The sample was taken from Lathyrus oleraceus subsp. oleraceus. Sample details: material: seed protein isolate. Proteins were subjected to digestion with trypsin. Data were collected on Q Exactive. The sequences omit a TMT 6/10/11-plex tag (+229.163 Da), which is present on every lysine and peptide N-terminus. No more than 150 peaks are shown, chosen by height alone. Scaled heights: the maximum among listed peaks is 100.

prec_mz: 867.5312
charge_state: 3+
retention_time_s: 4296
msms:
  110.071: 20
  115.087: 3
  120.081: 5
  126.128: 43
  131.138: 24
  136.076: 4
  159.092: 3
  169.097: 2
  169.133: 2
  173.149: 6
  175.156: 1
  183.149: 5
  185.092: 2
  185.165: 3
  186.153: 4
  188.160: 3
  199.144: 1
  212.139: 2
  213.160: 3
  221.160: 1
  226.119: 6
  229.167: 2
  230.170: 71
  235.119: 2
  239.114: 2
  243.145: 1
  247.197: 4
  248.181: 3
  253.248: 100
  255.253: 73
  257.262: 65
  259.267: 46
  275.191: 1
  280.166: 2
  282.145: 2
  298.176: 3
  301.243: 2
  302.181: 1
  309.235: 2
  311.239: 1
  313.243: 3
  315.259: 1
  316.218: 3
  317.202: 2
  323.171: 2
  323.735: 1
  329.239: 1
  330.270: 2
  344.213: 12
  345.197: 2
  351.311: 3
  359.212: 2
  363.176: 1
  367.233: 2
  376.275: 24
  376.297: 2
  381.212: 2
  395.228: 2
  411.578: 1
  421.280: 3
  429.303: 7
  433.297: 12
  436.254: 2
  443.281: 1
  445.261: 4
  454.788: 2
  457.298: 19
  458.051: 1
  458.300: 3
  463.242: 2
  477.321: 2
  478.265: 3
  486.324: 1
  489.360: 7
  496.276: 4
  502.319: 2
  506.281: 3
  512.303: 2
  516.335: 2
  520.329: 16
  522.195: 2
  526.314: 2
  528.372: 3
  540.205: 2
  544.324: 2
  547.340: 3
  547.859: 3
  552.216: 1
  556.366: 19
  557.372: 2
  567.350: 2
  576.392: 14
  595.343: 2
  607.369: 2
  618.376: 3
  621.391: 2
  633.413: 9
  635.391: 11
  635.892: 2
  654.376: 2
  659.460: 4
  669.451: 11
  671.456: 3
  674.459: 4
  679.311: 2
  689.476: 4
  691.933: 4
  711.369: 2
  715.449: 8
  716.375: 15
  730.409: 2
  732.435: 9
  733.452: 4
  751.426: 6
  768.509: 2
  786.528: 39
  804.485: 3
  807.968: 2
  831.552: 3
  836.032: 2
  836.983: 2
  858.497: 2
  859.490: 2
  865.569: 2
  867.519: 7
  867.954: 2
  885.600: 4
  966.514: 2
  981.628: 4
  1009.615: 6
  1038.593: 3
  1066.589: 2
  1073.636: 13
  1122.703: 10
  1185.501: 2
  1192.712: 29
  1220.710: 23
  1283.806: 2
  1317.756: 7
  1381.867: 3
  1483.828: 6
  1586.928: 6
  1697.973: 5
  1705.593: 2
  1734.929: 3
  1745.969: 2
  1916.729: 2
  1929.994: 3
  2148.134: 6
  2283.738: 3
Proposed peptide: QSVGDKFPPSLTVPLSLK
Match probability: 99%
Also possible: n/a
Mods: only the fixed ones; Elemental formula: C112[13C]12H205N24[15N]3O32; Theoretical neutral mass: 2599.5558 Da; Precursor error: +6.2 ppm; Backbone bonds with an ion: 14 of 17; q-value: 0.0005; Precursor neutral mass: 2599.572 Da
Peak assignments:
| m/z | ion |
|---|---|
| 120.081 | immonium F |
| 126.128 | tag reporter |
| 131.138 | tag reporter |
| 230.170 | tag ion |
| 280.166 | int PSL-H2O |
| 282.145 | int PPS |
| 298.176 | int PSL |
| 376.275 | y1 |
| 395.228 | int PPSL |
| 445.261 | b2 |
| 489.360 | y2 |
| 496.276 | int PPSLT |
| 516.335 | a3 |
| 526.314 | b3-H2O |
| 544.324 | b3 |
| 576.392 | y3 |
| 595.343 | int PPSLTV |
| 689.476 | y4 |
| 716.375 | b5 |
| 751.426 | b10++ |
| 786.528 | y5 |
| 807.968 | b11++ |
| 858.497 | b12++ |
| 885.600 | y6 |
| 1073.636 | b6 |
| 1192.712 | a7 |
| 1220.710 | b7 |
| 1283.806 | y10 |
| 1317.756 | b8 |
| 1483.828 | b10-H2O |
| 1697.973 | b12-H2O |